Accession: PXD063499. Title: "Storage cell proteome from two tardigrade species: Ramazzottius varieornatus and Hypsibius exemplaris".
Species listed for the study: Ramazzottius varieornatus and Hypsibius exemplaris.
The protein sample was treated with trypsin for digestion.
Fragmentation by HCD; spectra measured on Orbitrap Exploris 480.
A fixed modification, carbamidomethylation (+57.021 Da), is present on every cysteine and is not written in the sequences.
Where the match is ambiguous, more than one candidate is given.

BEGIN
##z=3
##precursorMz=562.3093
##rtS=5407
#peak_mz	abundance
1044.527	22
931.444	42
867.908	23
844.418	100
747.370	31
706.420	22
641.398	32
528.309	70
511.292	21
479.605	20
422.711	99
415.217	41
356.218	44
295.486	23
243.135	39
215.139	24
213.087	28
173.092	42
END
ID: TALELILSPDQTQQK, near certain, 99%
Formula: C73H125N19O26
Calculated mass: 1683.9043 Da
Matched intensity: 85%
Bond coverage: 7 of 14
Peaks accounted for:
173.09  b2
213.09  int(PD)
215.14  int(LE-CO)
243.14  int(LE)
356.22  int(LEL)
415.22  b4
422.71  y7++
528.31  b5
641.40  b6
747.37  y6
844.42  y7
931.44  y8
1044.53  y9